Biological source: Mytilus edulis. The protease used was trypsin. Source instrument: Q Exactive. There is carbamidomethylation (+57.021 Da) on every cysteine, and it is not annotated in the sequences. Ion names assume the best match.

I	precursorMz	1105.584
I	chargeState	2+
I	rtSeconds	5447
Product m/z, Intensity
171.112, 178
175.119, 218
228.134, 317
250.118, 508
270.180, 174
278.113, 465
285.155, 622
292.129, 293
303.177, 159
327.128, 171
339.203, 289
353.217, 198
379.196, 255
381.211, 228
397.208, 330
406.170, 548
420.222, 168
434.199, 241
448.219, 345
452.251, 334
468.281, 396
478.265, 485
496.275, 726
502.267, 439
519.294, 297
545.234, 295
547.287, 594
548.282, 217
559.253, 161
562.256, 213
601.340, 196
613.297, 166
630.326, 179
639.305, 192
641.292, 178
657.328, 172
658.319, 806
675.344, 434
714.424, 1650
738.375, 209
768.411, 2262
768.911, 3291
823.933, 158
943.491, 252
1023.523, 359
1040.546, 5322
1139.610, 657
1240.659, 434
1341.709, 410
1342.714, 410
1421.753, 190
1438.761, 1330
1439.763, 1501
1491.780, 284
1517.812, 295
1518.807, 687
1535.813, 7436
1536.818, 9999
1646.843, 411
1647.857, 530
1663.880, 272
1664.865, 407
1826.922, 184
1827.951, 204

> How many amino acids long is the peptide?
Residues: 21.

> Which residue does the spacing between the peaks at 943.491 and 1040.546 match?
They sit 97.055 apart, and that matches proline (P) (residue mass 97.053).

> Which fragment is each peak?
175.119: y1+, 303.177: y2+, 601.340: y5+, 714.424: y6+, 943.491: y9+, 1040.546: y10+, 1139.610: y11+, 1240.659: y12+, 1341.709: y13+, 1438.761: y14+, 1535.813: y15+, 768.411: y15++, 1663.880: y16+, 1826.922: y17+, 270.180: b3+, 547.287: b5+, 675.344: b6+, 1023.523: y10-NH3+, 1517.812: y15-H2O+, 1646.843: y16-NH3+, 823.933: y16-NH3++, 657.328: b6-H2O+, 658.319: b6-NH3+, 519.294: a5+, 171.112: int. GI, 228.134: int. IN, 250.118: int. NY-CO, 278.113: int. NY, 285.155: int. GIN, 292.129: int. YQ, 327.128: int. PGGD, 397.208: int. PPTT, 406.170: int. NYQ, 448.219: int. GINY, 496.275: int. PPTTV, 768.911: y15++ iso1, 1342.714: y13+ iso1, 1439.763: y14+ iso1, 1536.818: y15+ iso1, 1647.857: y16-NH3+ iso1

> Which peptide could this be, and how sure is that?
1) VGINYQPPTTVPGGDLAQVQR	firm, 99%